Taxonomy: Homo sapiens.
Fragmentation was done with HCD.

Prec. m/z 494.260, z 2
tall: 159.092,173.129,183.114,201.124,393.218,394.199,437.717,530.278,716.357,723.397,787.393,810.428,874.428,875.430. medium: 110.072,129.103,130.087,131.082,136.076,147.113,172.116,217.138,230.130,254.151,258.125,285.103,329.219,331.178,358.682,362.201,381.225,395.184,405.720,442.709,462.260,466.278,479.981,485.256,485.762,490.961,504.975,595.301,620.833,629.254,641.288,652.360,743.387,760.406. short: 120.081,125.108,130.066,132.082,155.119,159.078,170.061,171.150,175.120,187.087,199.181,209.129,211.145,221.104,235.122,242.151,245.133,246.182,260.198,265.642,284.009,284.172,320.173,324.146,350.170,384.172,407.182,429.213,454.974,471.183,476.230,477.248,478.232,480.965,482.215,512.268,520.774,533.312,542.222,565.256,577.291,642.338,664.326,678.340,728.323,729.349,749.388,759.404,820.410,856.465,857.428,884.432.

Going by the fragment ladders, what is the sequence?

For precursor m/z 494.260 and charge 2+: neutral mass 986.505 Da.

y series, reading in from the C-terminus, initial value water plus a proton (19.018):
y1 147.113: +128.095 = K
y2 246.182: +99.069 = V
y3 393.218: +147.036 = M(+15.99)
y4 530.278: +137.060 = H
y5 716.357: +186.079 = W
y6 787.393: +71.036 = A
y7 874.428: +87.035 = S
Last y -> MH+ (whole peptide): 113.08 = L/I

b ladder from the N-terminus, baseline proton = 1.007:
b2 201.124: +200.117 = perhaps L/I + S, or T + V (order unknown)
b 595.301: +394.177 = residues not identified by this step
From the last b ion to the whole peptide (MH+ - H2O): 374.20 = residues not identified by this step

Spectrum assigned to LSAWHM[+15.9949]VK (calc. 986.501 Da). The mass differences alone cannot distinguish L from I.

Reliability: 99%
Interpreted peaks: [(110.072, "immonium H"), (129.103, "y1-H2O+"), (130.087, "y1-NH3+"), (131.082, "int. SA-CO"), (147.113, "y1+"), (159.078, "int. SA"), (159.092, "immonium W"), (173.129, "a2+"), (183.114, "b2-H2O+"), (201.124, "b2+"), (230.130, "int. AW-CO"), (246.182, "y2+"), (254.151, "b3-H2O+"), (258.125, "int. AW"), (265.642, "y4++"), (285.103, "int. HM[+15.9949]"), (324.146, "int. WH"), (329.219, "y3-CH4SO+"), (350.170, "y5-NH3++"), (358.682, "y5++"), (362.201, "y6-CH4SO++"), (384.172, "int. HM[+15.9949]V"), (393.218, "y3+"), (394.199, "y6++"), (395.184, "int. AWH"), (405.720, "y7-CH4SO++"), (437.717, "y7++"), (462.260, "precursor-CH4SO++"), (466.278, "y4-CH4SO+"), (471.183, "int. WHM[+15.9949]"), (482.215, "int. SAWH"), (485.256, "precursor-H2O++"), (512.268, "y4-H2O+"), (530.278, "y4+"), (542.222, "int. AWHM[+15.9949]"), (577.291, "b5-H2O+"), (595.301, "b5+"), (652.360, "y5-CH4SO+"), (678.340, "b6-CH4SO+"), (716.357, "y5+"), (723.397, "y6-CH4SO+"), (787.393, "y6+"), (810.428, "y7-CH4SO+"), (874.428, "y7+"), (875.430, "y7+ M+1")]